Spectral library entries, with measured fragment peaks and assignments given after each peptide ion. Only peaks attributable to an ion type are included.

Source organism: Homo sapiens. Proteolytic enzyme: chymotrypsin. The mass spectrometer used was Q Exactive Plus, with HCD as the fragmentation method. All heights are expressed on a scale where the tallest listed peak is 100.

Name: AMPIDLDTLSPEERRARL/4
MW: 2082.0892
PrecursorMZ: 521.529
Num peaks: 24
132.102 17 y1
175.090 100 a2
203.084 25 b2
224.485 14 y5+++
326.170 36 internal-PID
443.251 24 y11+++
471.009 66 y16++++
471.260 86 y16++++ iso1
513.794 25 y8++
519.289 34 y13+++
554.282 16 internal-PIDLD
557.309 50 y9++
557.631 84 y14+++
595.325 48 y15+++
613.851 14 y10++
627.677 92 y16+++
664.376 50 y11++
713.376 15 y12-NH3++
721.886 48 y12++
778.430 34 y13++
826.939 17 y14-H2O++
827.433 39 y14-NH3++
835.943 95 y14++
892.484 22 y15++
Match confidence: very strong, 99%

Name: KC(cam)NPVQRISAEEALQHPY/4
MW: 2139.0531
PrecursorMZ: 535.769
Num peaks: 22
102.055 66 E immonium
110.071 63 H immonium
136.076 33 Y immonium
182.081 36 y1
279.133 75 y2
329.172 15 y5++
379.208 39 internal-LQH
398.183 21 y3-H2O
403.175 32 b3
416.192 31 y3
450.243 13 internal-ALQH
500.223 22 b4
526.241 18 y4-H2O
527.223 31 y4-NH3
542.284 14 b9++
544.250 37 y4
577.807 45 b10++
642.329 100 b11++
657.337 49 y5
706.849 96 b12++
728.370 49 y6
742.365 49 b13++
Match confidence: very strong, 99%

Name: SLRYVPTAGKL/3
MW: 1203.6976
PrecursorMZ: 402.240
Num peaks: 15
132.102 20 y1
136.076 100 Y immonium
173.129 28 a2
201.123 12 b2
242.186 24 y2-H2O
260.197 9 y2
293.681 15 y6++
357.221 35 b3
388.255 15 y4
489.301 12 y5
520.285 44 b4
568.345 11 y6-H2O
586.357 16 y6
591.362 35 a5
619.357 47 b5
Match confidence: very strong, 99%

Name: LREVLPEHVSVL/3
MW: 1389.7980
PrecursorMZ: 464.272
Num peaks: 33
110.071 47 H immonium
127.086 4 b2-NH3++
132.102 70 y1
159.112 3 internal-VS-CO
187.107 5 internal-VS
209.140 3 internal-HV-CO
231.170 4 y2
237.134 5 internal-HV
267.108 3 internal-EH
270.191 3 b2
306.155 5 internal-HVS-H2O
324.167 3 internal-HVS
364.161 11 internal-PEH
390.714 2 y7++
399.234 10 b3
470.307 10 a4
478.767 2 b8-H2O++
487.773 73 b8++
498.302 43 b4
537.308 18 b9++
554.323 3 y5
571.818 100 b10-H2O++
580.824 42 b10++
583.389 6 a5
611.387 27 b5
621.349 13 b11-H2O++
630.357 4 b11++
649.327 4 internal-PEHVSV
708.436 2 b6
780.423 9 y7
809.487 5 a7
837.480 44 b7
974.543 7 b8
Match confidence: very strong, 99%